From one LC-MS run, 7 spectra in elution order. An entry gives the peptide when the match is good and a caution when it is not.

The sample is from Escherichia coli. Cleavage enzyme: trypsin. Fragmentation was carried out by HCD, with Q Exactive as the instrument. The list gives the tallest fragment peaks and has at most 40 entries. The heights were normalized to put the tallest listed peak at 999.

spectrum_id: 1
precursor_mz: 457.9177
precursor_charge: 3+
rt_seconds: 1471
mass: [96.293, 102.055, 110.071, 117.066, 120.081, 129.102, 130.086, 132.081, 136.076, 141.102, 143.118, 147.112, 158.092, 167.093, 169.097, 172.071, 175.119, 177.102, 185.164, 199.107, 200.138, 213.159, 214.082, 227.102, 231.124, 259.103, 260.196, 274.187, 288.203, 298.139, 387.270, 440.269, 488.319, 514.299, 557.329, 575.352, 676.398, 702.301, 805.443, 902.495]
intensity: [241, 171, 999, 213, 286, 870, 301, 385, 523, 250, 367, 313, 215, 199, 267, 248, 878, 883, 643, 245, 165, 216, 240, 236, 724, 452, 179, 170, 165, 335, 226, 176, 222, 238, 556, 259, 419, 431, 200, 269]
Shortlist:
1. [+57.0215]-FKHPETSTLVR (confidence 45%)
2. FKH[+57.0215]PETSTLVR (confidence 20%)
3. FK[+57.0215]HPETSTLVR (confidence 5%)
4. anything else (confidence 30%)
What each peak is for the first candidate: {"102.055": "Imm-E", "110.071": "Imm-H", "120.081": "Imm-F", "158.092": "y1-NH3", "175.119": "y1", "177.102": "a1", "274.187": "y2", "387.270": "y3", "488.319": "y4", "575.352": "y5", "676.398": "y6", "805.443": "y7", "902.495": "y8"}

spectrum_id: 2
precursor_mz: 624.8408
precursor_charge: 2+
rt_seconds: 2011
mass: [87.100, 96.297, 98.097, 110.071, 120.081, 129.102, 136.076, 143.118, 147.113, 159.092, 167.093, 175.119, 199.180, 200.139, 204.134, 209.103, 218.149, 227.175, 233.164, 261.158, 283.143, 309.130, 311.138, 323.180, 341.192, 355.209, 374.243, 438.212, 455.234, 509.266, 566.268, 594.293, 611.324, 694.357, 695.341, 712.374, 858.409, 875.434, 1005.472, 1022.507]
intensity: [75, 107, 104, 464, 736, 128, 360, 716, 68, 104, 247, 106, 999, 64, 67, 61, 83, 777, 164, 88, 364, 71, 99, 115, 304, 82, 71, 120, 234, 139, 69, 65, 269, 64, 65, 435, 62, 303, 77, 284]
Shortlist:
1. ILFYTGVNH[+57.0215]K (confidence 75%)
2. anything else (confidence 25%)
What each peak is: {"110.071": "Imm-H", "120.081": "Imm-F", "129.102": "y1-H2O", "136.076": "Imm-Y", "147.113": "y1", "199.180": "a2", "227.175": "b2", "233.164": "internal LF-CO", "261.158": "internal LF", "283.143": "internal FY-CO", "309.130": "internal NH[+57.0215]", "311.138": "internal FY", "323.180": "y2-H2O", "341.192": "y2", "374.243": "b3", "438.212": "y3-NH3", "455.234": "y3", "594.293": "y5-NH3", "611.324": "y5", "694.357": "y6-H2O", "695.341": "y6-NH3", "712.374": "y6", "858.409": "y7-NH3", "875.434": "y7", "1005.472": "y8-NH3", "1022.507": "y8"}

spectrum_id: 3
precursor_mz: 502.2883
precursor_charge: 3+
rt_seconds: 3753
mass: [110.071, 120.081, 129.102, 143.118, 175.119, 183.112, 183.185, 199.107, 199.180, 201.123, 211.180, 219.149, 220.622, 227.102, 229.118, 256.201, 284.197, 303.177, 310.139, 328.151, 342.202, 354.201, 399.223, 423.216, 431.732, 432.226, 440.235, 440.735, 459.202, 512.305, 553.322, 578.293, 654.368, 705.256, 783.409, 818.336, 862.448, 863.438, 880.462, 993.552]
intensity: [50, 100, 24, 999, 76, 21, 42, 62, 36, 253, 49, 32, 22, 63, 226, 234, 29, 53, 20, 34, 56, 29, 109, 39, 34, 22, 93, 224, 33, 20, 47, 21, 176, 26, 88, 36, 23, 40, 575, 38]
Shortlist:
1. [+57.0215]-ILDIIPETLHQR (confidence 75%)
2. anything else (confidence 25%)
What each peak is: {"110.071": "Imm-H", "143.118": "a1", "175.119": "y1", "199.107": "internal PE-CO", "201.123": "internal LD-CO", "220.622": "y3(2+)", "227.102": "internal PE", "229.118": "internal LD", "256.201": "a2", "284.197": "b2", "303.177": "y2", "310.139": "internal PET-H2O", "328.151": "internal PET", "342.202": "internal LDI", "399.223": "b3", "431.732": "y7-H2O(2+)", "432.226": "y7-NH3(2+)", "440.235": "y3", "440.735": "y7(2+)", "512.305": "b4", "553.322": "y4", "578.293": "internal PETLH", "654.368": "y5", "783.409": "y6", "862.448": "y7-H2O", "863.438": "y7-NH3", "880.462": "y7", "993.552": "y8"}

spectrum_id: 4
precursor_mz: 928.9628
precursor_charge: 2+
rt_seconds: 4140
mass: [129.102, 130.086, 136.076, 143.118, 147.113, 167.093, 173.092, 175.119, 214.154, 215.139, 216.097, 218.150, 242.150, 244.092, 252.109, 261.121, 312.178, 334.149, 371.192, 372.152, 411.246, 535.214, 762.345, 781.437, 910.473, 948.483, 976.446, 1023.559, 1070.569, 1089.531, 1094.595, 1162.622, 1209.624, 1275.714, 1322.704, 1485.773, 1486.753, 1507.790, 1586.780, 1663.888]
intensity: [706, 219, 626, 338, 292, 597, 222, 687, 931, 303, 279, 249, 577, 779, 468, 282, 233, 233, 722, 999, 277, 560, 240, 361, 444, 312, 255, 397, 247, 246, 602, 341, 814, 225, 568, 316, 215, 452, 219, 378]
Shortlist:
1. [+57.0215]-ADQYLDALEQEIVHR (confidence 70%)
2. anything else (confidence 30%)
What each peak is: {"136.076": "Imm-Y", "175.119": "y1", "216.097": "a2", "244.092": "b2", "312.178": "y2", "371.192": "internal LEQ", "372.152": "b3", "411.246": "y3", "535.214": "b4", "781.437": "y6", "910.473": "y7", "1023.559": "y8", "1094.595": "y9", "1209.624": "y10", "1322.704": "y11", "1485.773": "y12"}

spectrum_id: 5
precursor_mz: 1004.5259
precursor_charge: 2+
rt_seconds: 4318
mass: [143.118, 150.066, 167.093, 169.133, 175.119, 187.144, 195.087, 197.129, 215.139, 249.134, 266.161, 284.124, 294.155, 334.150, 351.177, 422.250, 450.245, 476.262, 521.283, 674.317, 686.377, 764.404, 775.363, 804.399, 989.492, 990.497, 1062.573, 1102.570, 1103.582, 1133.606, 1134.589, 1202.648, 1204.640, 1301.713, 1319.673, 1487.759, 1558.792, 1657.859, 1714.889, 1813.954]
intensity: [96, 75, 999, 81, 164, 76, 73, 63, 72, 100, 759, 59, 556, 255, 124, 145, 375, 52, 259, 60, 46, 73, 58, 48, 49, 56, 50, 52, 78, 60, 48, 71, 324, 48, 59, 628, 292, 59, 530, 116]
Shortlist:
1. [+57.0215]-HVGVAPADAANALGSFINAR (confidence 55%)
2. H[+57.0215]VGVAPADAANALGSFINAR (confidence 35%)
What each peak is for the first candidate: {"167.093": "a1", "175.119": "y1", "195.087": "b1", "266.161": "a2", "284.124": "internal PAD", "294.155": "b2", "351.177": "b3", "422.250": "a4", "450.245": "b4", "521.283": "b5", "764.404": "y7", "804.399": "b8", "1062.573": "y10", "1133.606": "y11", "1204.640": "y12", "1319.673": "y13", "1487.759": "y15", "1558.792": "y16", "1657.859": "y17", "1714.889": "y18", "1813.954": "y19"}

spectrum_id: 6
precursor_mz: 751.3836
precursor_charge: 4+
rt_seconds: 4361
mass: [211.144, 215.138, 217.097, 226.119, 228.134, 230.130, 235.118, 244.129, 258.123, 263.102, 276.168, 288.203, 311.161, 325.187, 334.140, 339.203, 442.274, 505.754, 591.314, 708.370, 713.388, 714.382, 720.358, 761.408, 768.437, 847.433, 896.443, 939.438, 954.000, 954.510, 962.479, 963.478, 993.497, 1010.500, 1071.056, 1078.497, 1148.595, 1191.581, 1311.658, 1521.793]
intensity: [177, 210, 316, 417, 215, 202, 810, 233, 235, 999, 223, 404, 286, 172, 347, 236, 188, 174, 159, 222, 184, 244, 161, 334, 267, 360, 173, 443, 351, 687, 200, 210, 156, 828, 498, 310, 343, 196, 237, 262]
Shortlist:
1. FDAWAATVPHTIGNPLYH[+57.0215]WTHLELR (confidence 40%)
2. anything else (confidence 60%)
What each peak is: {"211.144": "internal PL", "215.138": "internal TI", "226.119": "internal AAT-H2O", "230.130": "internal AW-CO", "235.118": "internal PH", "244.129": "internal AAT", "258.123": "internal AW", "263.102": "b2", "288.203": "y2", "325.187": "internal NPL", "334.140": "b3", "761.408": "y11(2+)", "768.437": "y6", "954.000": "y15(2+)", "954.510": "y7", "1071.056": "y17(2+)", "1148.595": "y8", "1311.658": "y9", "1521.793": "y11"}

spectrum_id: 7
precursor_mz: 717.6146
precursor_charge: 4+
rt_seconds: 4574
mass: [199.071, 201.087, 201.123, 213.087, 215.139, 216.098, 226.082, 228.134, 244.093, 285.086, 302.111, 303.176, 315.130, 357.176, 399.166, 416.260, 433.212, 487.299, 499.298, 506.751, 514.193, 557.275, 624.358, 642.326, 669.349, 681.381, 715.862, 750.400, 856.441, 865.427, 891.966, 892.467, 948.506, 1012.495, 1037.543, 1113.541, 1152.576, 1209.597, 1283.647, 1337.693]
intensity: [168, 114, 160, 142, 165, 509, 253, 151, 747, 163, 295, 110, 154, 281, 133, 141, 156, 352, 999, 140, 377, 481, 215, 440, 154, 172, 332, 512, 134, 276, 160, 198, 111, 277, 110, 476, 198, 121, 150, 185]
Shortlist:
1. NELNEAAETLANFLK[+57.0215]DDANIHAIQR (confidence 40%)
2. NELNEAAETLANFLKD[+57.0215]DANIHAIQR (confidence 20%)
3. NELNEAAETLANFLKDDANIH[+57.0215]AIQR (confidence 10%)
4. anything else (confidence 30%)
What each peak is for the first candidate: {"216.098": "a2", "226.082": "b2-H2O", "244.093": "b2", "303.176": "y2", "315.130": "internal NEA", "357.176": "b3", "416.260": "y3", "487.299": "y4", "624.358": "y5", "669.349": "y11(2+)", "856.441": "y14(2+)", "891.966": "y15(2+)", "892.467": "y15(2+) M+1", "948.506": "y16(2+)", "1037.543": "y9", "1113.541": "b20-H2O(2+)", "1152.576": "y10", "1337.693": "y11"}